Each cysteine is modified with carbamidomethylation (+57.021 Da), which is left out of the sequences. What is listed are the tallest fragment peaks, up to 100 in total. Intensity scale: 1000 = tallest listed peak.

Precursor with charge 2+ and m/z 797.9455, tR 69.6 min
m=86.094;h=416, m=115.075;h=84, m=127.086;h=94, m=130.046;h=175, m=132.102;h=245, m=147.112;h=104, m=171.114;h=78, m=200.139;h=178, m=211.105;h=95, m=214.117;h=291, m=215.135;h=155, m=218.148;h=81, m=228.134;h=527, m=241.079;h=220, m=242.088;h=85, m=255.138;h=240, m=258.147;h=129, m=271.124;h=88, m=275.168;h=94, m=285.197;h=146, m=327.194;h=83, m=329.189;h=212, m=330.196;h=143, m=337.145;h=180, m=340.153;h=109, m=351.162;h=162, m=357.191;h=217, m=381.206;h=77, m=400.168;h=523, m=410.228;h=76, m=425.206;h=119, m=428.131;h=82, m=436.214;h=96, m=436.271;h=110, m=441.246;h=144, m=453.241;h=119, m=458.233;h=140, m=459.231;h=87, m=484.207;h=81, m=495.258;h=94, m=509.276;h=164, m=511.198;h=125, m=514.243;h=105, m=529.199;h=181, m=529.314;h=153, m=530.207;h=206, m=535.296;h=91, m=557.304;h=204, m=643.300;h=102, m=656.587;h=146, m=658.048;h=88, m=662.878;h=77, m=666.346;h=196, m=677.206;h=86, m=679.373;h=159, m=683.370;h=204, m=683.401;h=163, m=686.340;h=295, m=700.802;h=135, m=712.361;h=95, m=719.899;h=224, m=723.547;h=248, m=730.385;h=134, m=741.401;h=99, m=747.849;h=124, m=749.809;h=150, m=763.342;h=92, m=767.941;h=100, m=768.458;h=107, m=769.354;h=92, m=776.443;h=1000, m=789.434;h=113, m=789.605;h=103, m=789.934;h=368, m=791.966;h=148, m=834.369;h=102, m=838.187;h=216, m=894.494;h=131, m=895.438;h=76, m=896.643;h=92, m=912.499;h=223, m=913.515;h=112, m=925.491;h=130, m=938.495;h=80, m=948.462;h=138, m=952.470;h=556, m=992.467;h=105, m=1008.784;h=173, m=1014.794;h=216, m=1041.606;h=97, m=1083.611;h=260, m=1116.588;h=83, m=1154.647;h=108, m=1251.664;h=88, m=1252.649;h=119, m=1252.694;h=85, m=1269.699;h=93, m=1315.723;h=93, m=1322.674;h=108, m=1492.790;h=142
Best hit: INVNAK[+43.0058]IIEVEGPR [90%]
PTMs: carbamylation on K6
Precursor error: -4.6 ppm
Intensity explained: 23%
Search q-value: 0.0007
Protein match: 60S ribosomal protein L9 (L484_000672, W9SMP3)
Residues: 18-31
Neutral mass: 1593.876 Da
What each peak is: y3 (329.189), y4 (458.233), y5 (557.304), y6 (686.340), y8 (912.499), y9 (1083.611), y10 (1154.647), y13^2 (741.401), b2 (228.134), b4 (441.246), b6 (683.370), y8-18 (894.494), y11-17 (1251.664), b2-17 (211.105), b5-17 (495.258), b6-17 (666.346), a2 (200.139), parent-17^2 (789.434), imm. L/I (86.094)

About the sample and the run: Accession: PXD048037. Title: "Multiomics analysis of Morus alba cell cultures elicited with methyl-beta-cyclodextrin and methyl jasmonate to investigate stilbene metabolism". The sample was sourced from Morus alba. Experimental condition: material: suspension culture cells; extract: total protein, phenol extraction, tryptic digest. Protease for the digest: trypsin. Acquisition: CID on 6550 iFunnel Q-TOF LC/MS.